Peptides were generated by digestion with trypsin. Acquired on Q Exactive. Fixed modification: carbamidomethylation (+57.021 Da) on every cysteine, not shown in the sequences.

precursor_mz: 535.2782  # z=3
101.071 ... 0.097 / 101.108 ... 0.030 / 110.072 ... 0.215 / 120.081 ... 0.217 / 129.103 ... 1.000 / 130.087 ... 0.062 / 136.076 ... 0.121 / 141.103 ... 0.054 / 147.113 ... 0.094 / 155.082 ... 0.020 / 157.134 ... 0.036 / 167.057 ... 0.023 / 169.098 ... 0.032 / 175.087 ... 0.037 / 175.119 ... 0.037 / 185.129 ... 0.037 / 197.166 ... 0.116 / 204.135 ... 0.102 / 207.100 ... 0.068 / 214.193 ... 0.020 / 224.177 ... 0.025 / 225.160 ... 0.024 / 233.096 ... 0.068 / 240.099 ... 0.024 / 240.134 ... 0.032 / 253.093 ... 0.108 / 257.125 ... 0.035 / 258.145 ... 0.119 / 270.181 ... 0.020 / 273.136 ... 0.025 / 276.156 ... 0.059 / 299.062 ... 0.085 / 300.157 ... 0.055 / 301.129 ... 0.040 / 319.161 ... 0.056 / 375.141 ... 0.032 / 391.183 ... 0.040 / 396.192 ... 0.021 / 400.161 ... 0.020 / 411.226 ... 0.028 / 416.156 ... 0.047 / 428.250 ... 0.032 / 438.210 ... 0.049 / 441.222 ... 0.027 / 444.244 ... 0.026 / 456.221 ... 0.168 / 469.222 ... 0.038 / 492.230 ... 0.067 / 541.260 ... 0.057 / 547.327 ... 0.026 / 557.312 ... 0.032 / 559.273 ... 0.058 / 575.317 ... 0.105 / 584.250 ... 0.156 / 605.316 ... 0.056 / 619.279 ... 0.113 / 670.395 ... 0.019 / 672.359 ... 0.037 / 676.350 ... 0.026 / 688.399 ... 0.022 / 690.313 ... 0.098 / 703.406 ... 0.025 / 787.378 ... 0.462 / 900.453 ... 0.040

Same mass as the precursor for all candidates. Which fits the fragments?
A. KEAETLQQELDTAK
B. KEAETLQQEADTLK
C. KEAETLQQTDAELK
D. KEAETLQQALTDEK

D fits best. In terms of matched b and y ions, the counts are 5 for A, 5 for B, 5 for C and 9 for D.

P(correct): 0.99
Assigned peaks: imm Q at 101.071, a1 at 101.108, y1-18 at 129.103, y1-17 at 130.087, y1 at 147.113, b2-18 at 240.134, b2 at 258.145, y2 at 276.156, y3 at 391.183, y4 at 492.230, b5-18 at 541.260, b5 at 559.273, y5 at 605.316, b6 at 672.359, y6 at 676.350, y7-17 at 787.378
Probably mixed in: KIADFKLPAYHDGK (3+), giving y2 at 204.135, y3 at 319.161, b4 at 428.250, y4 at 456.221, b5 at 575.317, y8 at 900.453